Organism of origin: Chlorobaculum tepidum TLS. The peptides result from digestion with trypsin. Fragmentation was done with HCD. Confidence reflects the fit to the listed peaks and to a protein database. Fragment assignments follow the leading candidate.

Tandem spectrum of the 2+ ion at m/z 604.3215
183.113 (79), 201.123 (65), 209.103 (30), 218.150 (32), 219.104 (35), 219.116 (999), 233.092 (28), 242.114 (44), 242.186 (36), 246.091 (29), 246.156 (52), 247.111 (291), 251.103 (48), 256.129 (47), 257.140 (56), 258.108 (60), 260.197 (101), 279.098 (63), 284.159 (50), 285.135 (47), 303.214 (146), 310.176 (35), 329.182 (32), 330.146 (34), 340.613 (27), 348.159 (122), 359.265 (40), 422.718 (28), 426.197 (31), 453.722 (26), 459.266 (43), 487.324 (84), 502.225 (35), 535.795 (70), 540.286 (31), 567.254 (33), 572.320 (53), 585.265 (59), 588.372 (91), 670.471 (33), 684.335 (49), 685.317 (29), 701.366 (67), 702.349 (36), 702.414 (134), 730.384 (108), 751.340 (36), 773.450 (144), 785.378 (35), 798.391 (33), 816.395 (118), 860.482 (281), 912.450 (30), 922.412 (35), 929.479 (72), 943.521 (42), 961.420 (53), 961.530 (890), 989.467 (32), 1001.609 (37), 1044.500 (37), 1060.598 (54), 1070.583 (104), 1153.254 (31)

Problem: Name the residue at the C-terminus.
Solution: Lysine, written K.

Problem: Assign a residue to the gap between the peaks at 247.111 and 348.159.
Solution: Taking the difference yields 101.048, in agreement with threonine (T), residue mass 101.048.

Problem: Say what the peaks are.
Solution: {"y2+": 260.20, "y3+": 359.27, "y5+": 487.32, "y6+": 588.37, "y7+": 702.41, "y8+": 773.45, "y9+": 860.48, "y10+": 961.53, "y11+": 1060.60, "b2+": 247.11, "b3+": 348.16, "y2-H2O+": 242.19, "y10-H2O+": 943.52, "b2-CH4SO+": 183.11, "b3-CH4SO+": 284.16, "b3-H2O+": 330.15, "b9-CH4SO+": 785.38, "b11-NH3+": 1044.50, "a2+": 219.12, "prec-CH4SO++": 572.32, "int VT": 201.12, "int TGAV": 329.18}

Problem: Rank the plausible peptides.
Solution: M[+15.9949]VTSANTGAVLK
Estimated probability: 0.99